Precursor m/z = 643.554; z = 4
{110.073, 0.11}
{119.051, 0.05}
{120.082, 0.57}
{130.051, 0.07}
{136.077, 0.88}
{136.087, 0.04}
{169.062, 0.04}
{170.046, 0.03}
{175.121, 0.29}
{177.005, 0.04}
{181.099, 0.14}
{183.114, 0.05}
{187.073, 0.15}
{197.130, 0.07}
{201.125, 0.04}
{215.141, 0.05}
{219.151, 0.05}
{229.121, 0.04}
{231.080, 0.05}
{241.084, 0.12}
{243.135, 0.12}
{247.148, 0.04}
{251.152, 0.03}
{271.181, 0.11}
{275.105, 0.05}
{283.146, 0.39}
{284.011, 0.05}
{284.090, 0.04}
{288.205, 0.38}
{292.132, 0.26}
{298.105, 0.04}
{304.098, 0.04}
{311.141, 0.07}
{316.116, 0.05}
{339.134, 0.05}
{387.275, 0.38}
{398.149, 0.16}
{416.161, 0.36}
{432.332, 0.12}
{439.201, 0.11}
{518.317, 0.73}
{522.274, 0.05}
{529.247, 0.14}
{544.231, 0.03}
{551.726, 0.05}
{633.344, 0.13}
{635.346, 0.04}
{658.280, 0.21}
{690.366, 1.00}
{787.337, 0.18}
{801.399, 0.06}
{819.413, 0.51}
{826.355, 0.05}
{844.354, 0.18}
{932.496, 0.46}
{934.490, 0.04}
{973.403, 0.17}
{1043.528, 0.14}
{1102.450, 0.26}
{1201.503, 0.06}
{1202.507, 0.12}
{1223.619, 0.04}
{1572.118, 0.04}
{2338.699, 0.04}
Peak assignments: imm H (110.073) | imm F (120.082) | imm Y (136.077) | int. EG-H2O (169.062) | y1 (175.121) | int. EG (187.073) | int. EV-CO (201.125) | int. IE-CO (215.141) | int. VF-CO (219.151) | int. EV (229.121) | int. IE (243.135) | int. VF (247.148) | y4-NH3^2+ (251.152) | y2-NH3 (271.181) | int. FY-CO (283.146) | y2 (288.205) | int. YQ (292.132) | int. EEG-H2O (298.105) | int. GDM (304.098) | int. FY (311.141) | int. EEG (316.116) | y3 (387.275) | b3-H2O (398.149) | b3 (416.161) | int. FYQ (439.201) | y4 (518.317) | y9-NH3^2+ (522.274) | b4 (529.247) | b9^2+ (551.726) | y5 (633.344) | y6 (690.366) | b6 (787.337) | y7-H2O (801.399) | y7 (819.413) | b7 (844.354) | y8 (932.496) | b8 (973.403) | y9-NH3 (1043.528) | b9 (1102.450) | b10 (1201.503) | y10 (1223.619)
Best match: DYHIEEGEEVFYQLEGDMVLR
Estimated probability: 99%
Other possibilities: -
Molecular formula: C114H167N27O39S; Theoretical neutral mass: 2570.1635 Da; Protein's organism: Homo sapiens

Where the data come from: Source organism: Homo sapiens. Protein cleavage by trypsin. The spectra were recorded with HCD fragmentation.